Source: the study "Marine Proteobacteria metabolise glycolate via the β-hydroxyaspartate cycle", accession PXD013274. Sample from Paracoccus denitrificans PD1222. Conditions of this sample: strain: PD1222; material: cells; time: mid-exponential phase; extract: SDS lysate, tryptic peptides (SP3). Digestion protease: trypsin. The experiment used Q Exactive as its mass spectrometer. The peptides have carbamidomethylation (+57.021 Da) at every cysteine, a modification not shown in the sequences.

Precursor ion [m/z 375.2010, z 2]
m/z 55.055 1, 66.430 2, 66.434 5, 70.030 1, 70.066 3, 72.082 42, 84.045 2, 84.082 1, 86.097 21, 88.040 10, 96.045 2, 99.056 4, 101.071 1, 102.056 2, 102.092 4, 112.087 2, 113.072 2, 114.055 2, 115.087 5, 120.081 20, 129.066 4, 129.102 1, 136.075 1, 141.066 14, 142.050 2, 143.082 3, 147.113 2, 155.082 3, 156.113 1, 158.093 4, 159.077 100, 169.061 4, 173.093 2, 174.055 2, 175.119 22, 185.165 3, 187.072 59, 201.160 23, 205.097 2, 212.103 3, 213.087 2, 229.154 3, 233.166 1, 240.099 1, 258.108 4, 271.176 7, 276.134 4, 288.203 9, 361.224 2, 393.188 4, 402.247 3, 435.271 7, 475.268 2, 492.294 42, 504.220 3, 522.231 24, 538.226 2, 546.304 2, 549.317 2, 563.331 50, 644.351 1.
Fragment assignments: 175.12 y1 +R; 288.20 y2 +I; 435.27 y3 +F; 492.29 y4 +G; 563.33 y5 +A; 187.07 b2 +DA; 258.11 b3 +A; 158.09 y1-NH3; 271.18 y2-NH3; 475.27 y4-NH3; 546.30 y5-NH3; 169.06 b2-H2O; 240.10 b3-H2O; 88.04 a1; 159.08 a2; 101.07 int. AG-CO; 115.09 int. AA-CO; 129.07 int. AG; 143.08 int. AA; 205.10 int. GF; 276.13 int. AGF; 86.10 Imm-L/I; 112.09 Imm-R-NH3; 120.08 Imm-F
Best hit: DAAGFIR
Probability correct: 0.99
PTMs: none
Molecular formula: C33H52N10O10
Mass error: +0.9 ppm
Share of listed intensity explained: 69%
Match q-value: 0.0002
Source protein: Argininosuccinate synthase (argG, A1AZB7)
Measured neutral mass: 748.387 Da